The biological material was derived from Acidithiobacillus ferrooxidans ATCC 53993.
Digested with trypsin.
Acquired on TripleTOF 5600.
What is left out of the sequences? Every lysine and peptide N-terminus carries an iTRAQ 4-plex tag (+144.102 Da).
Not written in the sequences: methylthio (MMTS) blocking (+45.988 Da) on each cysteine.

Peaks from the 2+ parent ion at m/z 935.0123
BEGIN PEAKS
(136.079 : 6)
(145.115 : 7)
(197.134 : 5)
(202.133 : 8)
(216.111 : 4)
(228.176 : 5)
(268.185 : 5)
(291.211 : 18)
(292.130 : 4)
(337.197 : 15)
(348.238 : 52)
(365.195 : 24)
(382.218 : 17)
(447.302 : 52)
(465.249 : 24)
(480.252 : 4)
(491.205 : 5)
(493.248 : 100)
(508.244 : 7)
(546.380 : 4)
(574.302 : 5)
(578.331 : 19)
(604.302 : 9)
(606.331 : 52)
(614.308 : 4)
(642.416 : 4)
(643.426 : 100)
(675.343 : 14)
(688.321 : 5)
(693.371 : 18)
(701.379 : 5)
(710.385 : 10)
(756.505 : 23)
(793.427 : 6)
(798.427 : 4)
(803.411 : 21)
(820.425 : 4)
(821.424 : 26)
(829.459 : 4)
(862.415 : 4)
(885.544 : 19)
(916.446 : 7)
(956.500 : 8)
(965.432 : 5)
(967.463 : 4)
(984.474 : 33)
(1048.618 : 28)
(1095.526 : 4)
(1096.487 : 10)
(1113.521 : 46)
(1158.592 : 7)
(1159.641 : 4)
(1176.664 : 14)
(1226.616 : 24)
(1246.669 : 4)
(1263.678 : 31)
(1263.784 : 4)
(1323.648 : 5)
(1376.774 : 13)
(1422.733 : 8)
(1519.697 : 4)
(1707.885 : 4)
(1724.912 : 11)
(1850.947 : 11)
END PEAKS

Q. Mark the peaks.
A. 291.211 is y1 +K, 348.238 is y2 +G, 447.302 is y3 +V, 546.380 is y4 +V, 643.426 is y5 +P, 756.505 is y6 +L, 885.544 is y7 +E, 1048.618 is y8 +Y, 1176.664 is y9 +Q, 1263.678 is y10 +S, 1376.774 is y11 +I, 202.133 is b1 +G, 365.195 is b2 +Y, 493.248 is b3 +Q, 606.331 is b4 +I, 693.371 is b5 +S, 821.424 is b6 +Q, 984.474 is b7 +Y, 1113.521 is b8 +E, 1226.616 is b9 +L, 1323.648 is b10 +P, 1422.733 is b11 +V, 1159.641 is y9-NH3, 1246.669 is y10-NH3, 675.343 is b5-H2O, 803.411 is b6-H2O, 967.463 is b7-NH3, 1095.526 is b8-H2O, 1096.487 is b8-NH3, 337.197 is a2, 465.249 is a3, 793.427 is a6, 292.130 is int(YQ)

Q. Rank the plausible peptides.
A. GYQISQYELPVVGK
How sure: secure